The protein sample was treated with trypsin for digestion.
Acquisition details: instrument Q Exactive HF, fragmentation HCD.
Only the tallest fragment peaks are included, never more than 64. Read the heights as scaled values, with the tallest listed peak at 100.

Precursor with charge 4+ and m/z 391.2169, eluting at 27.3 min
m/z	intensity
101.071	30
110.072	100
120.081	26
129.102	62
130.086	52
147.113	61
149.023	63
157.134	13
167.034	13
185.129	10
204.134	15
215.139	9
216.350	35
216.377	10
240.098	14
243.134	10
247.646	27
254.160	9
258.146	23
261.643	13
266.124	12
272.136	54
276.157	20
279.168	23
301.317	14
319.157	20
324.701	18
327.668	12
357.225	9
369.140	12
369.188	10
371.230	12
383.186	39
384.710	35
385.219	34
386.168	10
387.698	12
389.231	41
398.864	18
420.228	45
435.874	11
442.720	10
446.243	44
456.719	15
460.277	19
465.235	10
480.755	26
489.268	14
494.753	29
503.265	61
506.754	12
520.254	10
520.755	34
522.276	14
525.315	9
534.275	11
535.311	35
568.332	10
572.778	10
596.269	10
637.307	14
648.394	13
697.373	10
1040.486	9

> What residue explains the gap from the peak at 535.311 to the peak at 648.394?
A residue mass of 113.084, that of leucine or isoleucine (L/I), matches the observed gap of 113.083.

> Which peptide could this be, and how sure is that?
AIRGHLENNPALEK
Posterior probability: 99%

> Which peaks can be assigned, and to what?
mz,ion
110.072,immonium H
129.102,y(1)-H2O
130.086,y(1)-NH3
147.113,y(1)
157.134,a(2)
185.129,b(2)
258.146,y(2)-H2O
276.157,y(2)
279.168,y(5)²⁺
324.701,b(6)²⁺
371.230,y(3)-H2O
446.243,b(8)²⁺
460.277,y(4)
494.753,b(9)-NH3²⁺
503.265,b(9)²⁺
535.311,b(5)
648.394,b(6)

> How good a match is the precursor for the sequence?
We calculate m/z 391.2166, so the error is +0.8 ppm.

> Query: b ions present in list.
b2, b5, b6, b8 and b9.

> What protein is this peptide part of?
Large ribosomal subunit protein uL10 (Rplp0, P14869), residues 64 to 77.